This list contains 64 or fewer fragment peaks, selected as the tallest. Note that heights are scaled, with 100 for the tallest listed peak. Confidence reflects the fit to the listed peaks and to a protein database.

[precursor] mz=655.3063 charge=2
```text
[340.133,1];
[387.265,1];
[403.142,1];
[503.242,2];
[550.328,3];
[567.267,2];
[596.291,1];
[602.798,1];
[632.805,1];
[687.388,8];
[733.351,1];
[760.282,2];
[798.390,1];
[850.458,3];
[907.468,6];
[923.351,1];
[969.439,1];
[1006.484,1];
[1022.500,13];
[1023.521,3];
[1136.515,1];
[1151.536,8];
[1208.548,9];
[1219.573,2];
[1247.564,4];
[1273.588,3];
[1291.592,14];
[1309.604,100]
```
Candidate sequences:
1. TGEN(+0.98)GYHYIVR (99%)
Calculated monoisotopic mass: 1308.6099 Da
Precursor mass error: -9.0 ppm
Matched intensity: 82%
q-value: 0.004
Protein match: tRNA-binding domain-containing protein (PDIGIT_LOCUS1919, A0A9W4XHN4)
Protein positions: 189-199
Protein's organism: Periconia digitata
Order not fixed by the main ion series: I9-R11
Peak labels: 1309.60 is parent; 1022.50 is y8; 1208.55 is y10; 1151.54 is y9; 687.39 is y5; 907.47 is y7; 850.46 is y6; 550.33 is y4; 503.24 is y8-NH3++; 760.28 is b7; 567.27 is y9-H2O++; 923.35 is b8; 387.27 is y3; 403.14 is b4

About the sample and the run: Sampled organism(s): Periconia digitata. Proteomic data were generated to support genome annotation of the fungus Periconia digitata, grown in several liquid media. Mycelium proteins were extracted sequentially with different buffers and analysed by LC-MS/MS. Sample conditions: strain: Y3 (CNCM I-4278); material: mycelium. The digestion used trypsin. MS used: timsTOF Pro.